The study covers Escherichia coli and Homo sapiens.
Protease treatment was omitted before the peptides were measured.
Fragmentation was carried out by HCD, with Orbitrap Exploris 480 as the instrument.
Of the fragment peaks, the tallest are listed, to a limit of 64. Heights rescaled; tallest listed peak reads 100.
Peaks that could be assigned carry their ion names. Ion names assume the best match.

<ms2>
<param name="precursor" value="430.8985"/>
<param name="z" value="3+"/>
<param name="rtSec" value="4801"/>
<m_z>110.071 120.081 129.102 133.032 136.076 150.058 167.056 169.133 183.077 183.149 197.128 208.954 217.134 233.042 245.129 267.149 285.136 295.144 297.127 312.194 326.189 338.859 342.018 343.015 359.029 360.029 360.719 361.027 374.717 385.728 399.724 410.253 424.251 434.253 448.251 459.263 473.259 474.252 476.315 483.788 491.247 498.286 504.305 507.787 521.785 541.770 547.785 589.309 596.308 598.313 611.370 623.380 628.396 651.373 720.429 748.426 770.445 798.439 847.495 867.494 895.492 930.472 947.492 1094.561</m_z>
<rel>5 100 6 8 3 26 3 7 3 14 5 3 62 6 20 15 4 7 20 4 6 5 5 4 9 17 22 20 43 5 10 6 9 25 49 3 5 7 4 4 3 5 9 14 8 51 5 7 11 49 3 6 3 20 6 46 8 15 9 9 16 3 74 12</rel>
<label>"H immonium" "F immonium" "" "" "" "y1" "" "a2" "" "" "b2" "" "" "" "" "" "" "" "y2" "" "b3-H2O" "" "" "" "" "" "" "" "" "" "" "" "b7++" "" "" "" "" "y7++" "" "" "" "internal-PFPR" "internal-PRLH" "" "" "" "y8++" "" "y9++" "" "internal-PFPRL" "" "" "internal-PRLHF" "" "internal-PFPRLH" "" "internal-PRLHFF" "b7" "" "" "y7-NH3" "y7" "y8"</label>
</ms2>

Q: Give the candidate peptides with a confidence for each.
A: VPFPRLHFFM, probability 0.99

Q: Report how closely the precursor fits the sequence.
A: Calculation gives m/z 430.8987, hence an error of -0.5 ppm.